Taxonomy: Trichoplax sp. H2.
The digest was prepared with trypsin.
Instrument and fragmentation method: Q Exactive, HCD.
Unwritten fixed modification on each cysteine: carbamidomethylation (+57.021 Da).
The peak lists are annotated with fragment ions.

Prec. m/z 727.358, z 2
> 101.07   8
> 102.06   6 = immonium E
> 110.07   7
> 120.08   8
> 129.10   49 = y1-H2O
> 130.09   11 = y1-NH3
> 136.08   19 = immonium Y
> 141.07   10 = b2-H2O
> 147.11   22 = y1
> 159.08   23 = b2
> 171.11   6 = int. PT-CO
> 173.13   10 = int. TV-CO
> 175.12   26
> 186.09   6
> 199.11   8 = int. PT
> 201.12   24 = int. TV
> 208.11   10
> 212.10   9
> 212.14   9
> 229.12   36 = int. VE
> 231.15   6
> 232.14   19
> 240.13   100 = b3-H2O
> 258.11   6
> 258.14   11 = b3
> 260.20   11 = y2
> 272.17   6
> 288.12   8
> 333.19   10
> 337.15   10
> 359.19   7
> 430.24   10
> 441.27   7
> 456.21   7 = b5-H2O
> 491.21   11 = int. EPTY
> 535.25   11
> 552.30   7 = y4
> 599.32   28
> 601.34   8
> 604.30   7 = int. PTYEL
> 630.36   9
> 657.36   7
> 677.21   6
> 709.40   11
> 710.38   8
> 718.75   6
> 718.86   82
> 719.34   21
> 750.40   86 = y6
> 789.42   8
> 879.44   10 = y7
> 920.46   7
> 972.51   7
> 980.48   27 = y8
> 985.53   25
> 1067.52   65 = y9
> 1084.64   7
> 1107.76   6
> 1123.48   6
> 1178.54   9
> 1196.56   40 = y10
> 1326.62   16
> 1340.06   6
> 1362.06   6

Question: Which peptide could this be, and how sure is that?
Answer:
- GTVESTEPTYELK - 99%